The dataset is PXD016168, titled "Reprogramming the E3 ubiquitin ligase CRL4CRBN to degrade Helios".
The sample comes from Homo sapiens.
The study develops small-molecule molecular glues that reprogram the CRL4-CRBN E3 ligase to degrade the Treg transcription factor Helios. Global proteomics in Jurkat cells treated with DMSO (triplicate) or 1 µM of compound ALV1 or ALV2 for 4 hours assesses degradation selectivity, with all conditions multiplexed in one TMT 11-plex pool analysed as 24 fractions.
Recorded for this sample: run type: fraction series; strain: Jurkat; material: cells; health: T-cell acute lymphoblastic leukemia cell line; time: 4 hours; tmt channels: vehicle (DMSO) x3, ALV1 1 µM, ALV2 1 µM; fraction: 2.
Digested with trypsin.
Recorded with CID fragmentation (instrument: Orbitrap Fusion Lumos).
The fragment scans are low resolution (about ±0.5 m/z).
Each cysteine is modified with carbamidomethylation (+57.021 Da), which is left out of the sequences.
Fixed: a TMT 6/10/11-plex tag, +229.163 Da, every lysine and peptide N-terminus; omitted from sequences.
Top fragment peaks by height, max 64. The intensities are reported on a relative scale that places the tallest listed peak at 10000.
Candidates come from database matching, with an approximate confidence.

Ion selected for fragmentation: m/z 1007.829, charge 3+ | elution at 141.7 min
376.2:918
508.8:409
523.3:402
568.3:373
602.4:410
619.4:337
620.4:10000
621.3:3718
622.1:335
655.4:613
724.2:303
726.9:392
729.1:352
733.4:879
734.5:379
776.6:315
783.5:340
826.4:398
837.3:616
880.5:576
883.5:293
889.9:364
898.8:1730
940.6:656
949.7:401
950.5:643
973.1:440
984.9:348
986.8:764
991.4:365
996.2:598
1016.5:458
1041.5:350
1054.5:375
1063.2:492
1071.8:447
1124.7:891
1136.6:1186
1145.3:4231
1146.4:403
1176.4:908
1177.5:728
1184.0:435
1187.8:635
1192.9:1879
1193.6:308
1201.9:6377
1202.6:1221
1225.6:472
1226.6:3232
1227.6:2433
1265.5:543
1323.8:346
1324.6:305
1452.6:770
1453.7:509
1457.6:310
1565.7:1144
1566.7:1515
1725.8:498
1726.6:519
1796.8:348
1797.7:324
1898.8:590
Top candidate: PQLSGGGGGGGGDPELCATDEM(+15.99)IPFK - high
Molecular formula: C123[13C]8H207N31[15N]2O44S2 | Calculated mass: 3020.4625 Da | Matched intensity: 66% | Backbone bonds with an ion: 17 of 25 | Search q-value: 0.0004 | Protein match: Lymphoid enhancer-binding factor 1 (LEF1, Q9UJU2) | Neutral mass: 3020.465 Da | Residues whose order the peaks leave open: P1-L3, G12-D13, P14-E15, D20-E21
Interpreted peaks: 376.2 y1 +K, 523.3 y2 +F, 620.4 y3 +P, 733.4 y4 +I, 880.5 y5 +M(+15.99), 1124.7 y7 +DE, 1225.6 y8 +T, 1041.5 y17^2, 1184.0 y22^2, 568.3 b3 +PQL, 655.4 b4 +S, 826.4 b7 +GGG, 883.5 b8 +G, 1054.5 b11 +GGG, 1226.6 b13 +GD, 1452.6 b15 +PE, 726.9 b15^2, 1565.7 b16 +L, 783.5 b16^2, 1725.8 b17 +C, 1796.8 b18 +A, 1145.3 b22^2, 1201.9 b23^2 +I, 602.4 y3-H2O, 898.8 y13^2 or b18^2, 621.3 y3+i, 734.5 y4+i, 1453.7 b15+i, 1726.6 b17+i, 1797.7 b18+i